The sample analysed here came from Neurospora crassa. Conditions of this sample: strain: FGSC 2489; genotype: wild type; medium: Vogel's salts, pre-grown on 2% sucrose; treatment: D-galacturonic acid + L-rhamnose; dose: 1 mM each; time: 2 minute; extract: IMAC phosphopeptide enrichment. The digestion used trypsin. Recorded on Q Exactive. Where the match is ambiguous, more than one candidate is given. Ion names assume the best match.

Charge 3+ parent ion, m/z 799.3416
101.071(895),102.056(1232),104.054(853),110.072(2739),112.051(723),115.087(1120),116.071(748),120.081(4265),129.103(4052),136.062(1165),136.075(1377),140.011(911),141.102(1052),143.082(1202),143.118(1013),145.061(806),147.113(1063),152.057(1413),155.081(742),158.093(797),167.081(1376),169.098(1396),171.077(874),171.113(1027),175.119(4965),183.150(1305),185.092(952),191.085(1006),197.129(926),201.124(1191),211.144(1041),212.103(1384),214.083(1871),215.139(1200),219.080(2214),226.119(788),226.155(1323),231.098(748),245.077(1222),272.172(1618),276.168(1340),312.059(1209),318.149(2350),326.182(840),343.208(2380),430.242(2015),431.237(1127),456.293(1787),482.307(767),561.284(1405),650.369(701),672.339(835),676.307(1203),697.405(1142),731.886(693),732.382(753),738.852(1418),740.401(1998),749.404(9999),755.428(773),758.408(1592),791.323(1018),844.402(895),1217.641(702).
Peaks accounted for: {"102.056": "immonium E", "104.054": "immonium M", "158.093": "y1-17", "175.119": "y1", "191.085": "a2", "219.080": "b2", "318.149": "b3", "326.182": "y3-17", "343.208": "y3", "430.242": "y4", "431.237": "b4", "561.284": "y5", "676.307": "y6", "791.323": "y7"}
Assignment: SMVILTEIDDDEDEDDMSPAR
Probability correct: 90%
Modifications: none
Chemical formula: C96H154N24O43S2
Calculated mass: 2395.0043 Da
Precursor error: -0.6 ppm
Share of listed intensity explained: 24%
Protein match: Karyopherin Kap123 (NCU05650, Q7S610)
Location: 302-322
Taxon: Neurospora crassa
Neutral mass: 2395.003 Da